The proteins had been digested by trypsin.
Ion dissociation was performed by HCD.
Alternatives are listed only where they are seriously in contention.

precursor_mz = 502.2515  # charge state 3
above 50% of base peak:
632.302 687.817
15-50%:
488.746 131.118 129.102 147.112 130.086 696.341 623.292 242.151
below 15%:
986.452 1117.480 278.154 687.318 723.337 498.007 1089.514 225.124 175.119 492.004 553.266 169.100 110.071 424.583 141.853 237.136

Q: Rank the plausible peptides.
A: LQGTEPRPSSSSMK (99%)

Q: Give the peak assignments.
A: 129.102 y1-H2O, 130.086 y1-NH3, 147.112 y1, 225.124 b2-NH3, 242.151 b2, 278.154 y2, 488.746 y9(2+), 553.266 y10(2+), 623.292 y12-H2O(2+), 632.302 y12(2+), 687.318 y13-H2O(2+), 687.817 y13-NH3(2+), 696.341 y13(2+), 723.337 y7

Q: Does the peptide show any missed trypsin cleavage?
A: The peptide contains none.

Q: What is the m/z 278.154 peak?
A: m/z 278.154 represents y2, namely the last 2 residues (MK), charge 1+.

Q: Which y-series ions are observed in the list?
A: y1, y2, y7, y9, y10, y12 and y13.

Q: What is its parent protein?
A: Kinesin light chain 4 (Klc4, Q9DBS5, Mus musculus), residues 573 to 586.